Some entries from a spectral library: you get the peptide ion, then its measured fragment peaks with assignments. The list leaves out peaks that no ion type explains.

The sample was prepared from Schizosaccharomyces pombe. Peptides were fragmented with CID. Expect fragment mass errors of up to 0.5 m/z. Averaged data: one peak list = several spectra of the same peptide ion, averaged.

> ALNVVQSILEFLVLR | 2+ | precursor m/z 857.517
m_z 288.20 | rel 213 | ann y2
m_z 387.30 | rel 843 | ann y3
m_z 398.30 | rel 61 | ann b4
m_z 500.40 | rel 149 | ann y4
m_z 647.50 | rel 480 | ann y5
m_z 825.60 | rel 270 | ann b8
m_z 889.90 | rel 794 | ann y7
m_z 938.30 | rel 611 | ann b9
m_z 1089.70 | rel 1000 | ann y9
m_z 1217.50 | rel 674 | ann y10
m_z 1327.50 | rel 419 | ann b12
m_z 1426.60 | rel 432 | ann b13
Assignment confidence: very high